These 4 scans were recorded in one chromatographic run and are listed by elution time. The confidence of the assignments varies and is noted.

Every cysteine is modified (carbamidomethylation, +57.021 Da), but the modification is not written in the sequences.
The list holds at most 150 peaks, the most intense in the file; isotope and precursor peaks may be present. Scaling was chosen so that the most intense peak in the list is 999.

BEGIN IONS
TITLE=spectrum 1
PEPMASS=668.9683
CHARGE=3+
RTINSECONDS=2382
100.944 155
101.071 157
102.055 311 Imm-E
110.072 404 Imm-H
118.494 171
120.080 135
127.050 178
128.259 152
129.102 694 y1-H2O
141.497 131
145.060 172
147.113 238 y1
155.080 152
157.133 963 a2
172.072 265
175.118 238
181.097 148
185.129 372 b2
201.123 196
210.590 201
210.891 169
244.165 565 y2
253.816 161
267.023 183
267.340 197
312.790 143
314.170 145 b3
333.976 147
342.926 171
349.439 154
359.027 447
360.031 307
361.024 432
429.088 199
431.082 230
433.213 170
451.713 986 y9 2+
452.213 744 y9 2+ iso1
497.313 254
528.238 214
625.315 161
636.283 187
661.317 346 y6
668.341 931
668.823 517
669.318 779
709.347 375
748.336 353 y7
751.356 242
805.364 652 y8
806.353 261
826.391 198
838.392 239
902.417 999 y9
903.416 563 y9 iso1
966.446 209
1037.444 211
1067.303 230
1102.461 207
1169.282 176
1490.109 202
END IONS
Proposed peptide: ALEMHSVGM(+15.99)EPGSSSENPK at M+2
How sure: leaning
Next best: ALEM(+15.99)HSVGMEPGSSSENPK at M+2 (doubtful)

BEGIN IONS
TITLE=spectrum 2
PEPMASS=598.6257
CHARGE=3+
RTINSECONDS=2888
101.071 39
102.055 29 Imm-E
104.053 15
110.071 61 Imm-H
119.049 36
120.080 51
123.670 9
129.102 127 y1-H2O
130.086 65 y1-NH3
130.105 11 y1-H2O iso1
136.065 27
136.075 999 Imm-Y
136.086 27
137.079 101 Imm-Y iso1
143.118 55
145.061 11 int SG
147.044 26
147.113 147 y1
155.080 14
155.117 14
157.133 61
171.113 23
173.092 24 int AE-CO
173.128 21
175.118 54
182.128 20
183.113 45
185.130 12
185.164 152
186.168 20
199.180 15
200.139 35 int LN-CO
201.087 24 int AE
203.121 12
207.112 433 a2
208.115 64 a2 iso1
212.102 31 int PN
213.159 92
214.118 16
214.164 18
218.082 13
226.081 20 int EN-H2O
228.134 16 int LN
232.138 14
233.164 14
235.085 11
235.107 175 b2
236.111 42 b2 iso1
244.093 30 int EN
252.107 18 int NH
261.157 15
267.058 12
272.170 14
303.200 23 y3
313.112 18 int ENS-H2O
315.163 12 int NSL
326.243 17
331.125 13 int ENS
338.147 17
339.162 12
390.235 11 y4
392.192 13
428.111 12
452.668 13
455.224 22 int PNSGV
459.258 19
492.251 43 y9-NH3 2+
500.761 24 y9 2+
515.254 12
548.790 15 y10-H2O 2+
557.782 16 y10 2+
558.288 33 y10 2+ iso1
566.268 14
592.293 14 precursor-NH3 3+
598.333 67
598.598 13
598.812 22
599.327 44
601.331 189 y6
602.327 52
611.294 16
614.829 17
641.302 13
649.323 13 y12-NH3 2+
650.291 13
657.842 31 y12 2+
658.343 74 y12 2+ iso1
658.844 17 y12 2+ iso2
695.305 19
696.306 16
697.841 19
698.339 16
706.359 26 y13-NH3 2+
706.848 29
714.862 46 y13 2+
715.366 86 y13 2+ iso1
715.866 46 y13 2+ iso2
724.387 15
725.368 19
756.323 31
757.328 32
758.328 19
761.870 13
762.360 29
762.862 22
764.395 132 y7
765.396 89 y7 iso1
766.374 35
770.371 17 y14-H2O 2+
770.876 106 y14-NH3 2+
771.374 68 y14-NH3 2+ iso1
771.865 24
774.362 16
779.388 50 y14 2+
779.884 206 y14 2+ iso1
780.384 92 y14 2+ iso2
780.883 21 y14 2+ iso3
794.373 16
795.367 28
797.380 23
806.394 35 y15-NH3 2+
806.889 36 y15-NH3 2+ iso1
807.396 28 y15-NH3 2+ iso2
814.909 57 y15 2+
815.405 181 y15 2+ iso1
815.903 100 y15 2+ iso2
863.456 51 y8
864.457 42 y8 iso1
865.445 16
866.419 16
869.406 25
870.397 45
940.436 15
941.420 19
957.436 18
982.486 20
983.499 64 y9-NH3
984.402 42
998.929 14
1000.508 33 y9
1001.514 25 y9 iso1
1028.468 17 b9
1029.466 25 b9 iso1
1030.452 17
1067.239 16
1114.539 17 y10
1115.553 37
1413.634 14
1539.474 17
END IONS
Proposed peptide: YAENSLNHVYPNSGVK at M+2
How sure: leaning
Next best: YAEN(+0.98)SLNHVYPNSGVK at M+1 (doubtful)

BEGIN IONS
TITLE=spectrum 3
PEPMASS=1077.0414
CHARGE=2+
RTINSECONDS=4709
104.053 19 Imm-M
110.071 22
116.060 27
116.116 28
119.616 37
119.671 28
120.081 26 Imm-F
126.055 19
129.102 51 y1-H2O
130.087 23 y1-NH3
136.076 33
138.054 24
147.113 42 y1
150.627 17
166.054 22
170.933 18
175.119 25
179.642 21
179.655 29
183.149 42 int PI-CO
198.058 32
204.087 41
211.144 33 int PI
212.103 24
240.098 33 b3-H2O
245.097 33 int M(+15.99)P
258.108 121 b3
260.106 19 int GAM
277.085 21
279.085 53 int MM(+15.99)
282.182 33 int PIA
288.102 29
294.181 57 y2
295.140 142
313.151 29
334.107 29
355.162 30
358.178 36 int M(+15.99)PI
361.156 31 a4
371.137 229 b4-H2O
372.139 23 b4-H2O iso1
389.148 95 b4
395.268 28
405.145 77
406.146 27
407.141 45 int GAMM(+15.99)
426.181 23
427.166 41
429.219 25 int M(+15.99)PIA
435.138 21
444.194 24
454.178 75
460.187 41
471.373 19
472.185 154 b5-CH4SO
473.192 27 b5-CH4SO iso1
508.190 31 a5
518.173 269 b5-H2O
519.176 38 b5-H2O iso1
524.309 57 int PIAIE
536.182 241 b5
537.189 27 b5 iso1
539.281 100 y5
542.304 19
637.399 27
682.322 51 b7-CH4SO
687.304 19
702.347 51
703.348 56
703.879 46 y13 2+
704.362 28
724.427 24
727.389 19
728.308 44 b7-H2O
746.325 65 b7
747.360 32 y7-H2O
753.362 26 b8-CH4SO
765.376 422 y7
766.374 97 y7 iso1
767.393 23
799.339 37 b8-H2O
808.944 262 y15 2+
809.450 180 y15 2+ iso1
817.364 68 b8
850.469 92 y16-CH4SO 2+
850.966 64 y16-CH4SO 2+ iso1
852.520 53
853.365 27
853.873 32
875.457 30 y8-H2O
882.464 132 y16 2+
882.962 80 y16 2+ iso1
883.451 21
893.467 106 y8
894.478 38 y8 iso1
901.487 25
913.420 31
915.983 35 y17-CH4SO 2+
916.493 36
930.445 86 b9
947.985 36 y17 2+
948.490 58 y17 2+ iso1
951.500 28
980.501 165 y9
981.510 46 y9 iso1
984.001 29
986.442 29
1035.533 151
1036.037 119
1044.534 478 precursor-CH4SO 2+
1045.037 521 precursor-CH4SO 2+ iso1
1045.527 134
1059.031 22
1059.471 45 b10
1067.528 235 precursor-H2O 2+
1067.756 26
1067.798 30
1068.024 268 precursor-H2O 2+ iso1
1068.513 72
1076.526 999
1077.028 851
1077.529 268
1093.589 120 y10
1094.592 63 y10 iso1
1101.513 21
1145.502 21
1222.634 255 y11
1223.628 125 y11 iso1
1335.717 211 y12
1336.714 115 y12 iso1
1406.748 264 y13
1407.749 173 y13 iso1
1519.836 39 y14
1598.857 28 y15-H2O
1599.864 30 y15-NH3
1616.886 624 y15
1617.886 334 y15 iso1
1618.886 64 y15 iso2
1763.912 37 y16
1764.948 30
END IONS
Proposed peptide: EGAMM(+15.99)PIAIELSKPEGSTFK at M+1
How sure: confident
Next best: none found
Modifications: oxidation on M5

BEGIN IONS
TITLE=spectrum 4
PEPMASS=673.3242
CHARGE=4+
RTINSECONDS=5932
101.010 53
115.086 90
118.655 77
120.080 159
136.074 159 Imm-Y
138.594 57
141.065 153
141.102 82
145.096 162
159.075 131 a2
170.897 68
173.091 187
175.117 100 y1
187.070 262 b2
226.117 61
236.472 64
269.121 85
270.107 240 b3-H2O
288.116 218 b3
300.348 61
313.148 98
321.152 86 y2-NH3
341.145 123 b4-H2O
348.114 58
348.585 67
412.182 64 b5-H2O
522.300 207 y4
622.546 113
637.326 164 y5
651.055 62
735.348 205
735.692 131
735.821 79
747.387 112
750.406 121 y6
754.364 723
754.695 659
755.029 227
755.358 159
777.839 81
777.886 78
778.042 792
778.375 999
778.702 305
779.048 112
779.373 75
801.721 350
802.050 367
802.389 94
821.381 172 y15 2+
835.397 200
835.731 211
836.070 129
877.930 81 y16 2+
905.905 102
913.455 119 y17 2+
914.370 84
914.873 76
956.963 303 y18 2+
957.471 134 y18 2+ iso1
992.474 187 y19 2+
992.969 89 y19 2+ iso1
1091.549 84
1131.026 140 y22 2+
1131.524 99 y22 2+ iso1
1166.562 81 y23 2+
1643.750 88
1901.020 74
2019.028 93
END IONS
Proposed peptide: ADTAAGGYASALAELAQGGNILDAIYR + a calcium ion in place of two protons (+37.947 Da) (site open)
How sure: tentative
Next best: none found

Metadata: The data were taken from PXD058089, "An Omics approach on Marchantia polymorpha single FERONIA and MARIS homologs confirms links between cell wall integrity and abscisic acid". Sample: Marchantia polymorpha. Recorded for this sample: run type: fraction series; material: thallus with rhizoids; pooled conditions: Tak-1, Tak-2, Mpfer-1, Mpmri-1; extract: strong cation exchange fractionation; fraction: SCX fraction 7. The protease used was trypsin. Spectra were recorded on Q Exactive Plus using HCD fragmentation.